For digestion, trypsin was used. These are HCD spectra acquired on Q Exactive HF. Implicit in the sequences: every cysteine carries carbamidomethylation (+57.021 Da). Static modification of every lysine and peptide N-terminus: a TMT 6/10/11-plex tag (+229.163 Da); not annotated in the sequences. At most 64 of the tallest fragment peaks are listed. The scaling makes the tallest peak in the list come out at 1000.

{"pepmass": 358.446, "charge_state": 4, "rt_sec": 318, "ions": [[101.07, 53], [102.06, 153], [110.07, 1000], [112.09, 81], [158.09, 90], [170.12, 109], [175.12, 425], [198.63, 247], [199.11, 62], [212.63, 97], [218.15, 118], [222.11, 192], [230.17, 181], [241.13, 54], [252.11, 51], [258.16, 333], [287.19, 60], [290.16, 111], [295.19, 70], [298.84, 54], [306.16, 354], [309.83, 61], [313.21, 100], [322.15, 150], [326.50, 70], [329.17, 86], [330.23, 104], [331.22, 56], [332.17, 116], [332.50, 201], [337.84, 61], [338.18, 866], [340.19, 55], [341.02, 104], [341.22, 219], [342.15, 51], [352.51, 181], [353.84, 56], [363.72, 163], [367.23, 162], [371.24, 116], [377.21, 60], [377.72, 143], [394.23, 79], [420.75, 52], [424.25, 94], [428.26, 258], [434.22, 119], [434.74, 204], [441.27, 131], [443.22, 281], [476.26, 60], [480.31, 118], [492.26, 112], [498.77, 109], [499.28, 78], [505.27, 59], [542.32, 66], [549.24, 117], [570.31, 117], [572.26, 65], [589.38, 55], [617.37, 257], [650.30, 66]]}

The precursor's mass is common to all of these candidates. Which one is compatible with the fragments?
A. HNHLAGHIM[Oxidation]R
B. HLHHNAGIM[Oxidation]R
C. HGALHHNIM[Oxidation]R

Best fit: B

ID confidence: secure, 99%
Peak annotations:
- immonium H, 110.07
- y1, 175.12
- y2-CH4SO, 258.16
- y4-CH4SO, 428.26
- b3, 617.37
- b5 2+, 434.74
- tag ion, 230.17
- b1, 367.23
- y2, 322.15
- b4 2+, 377.72
- b2, 480.31
- y3-CH4SO, 371.24
- y4, 492.26
- b5 3+, 290.16
- b7 2+, 498.77
- y1-NH3, 158.09
- immonium R-NH3, 112.09
- a3, 589.38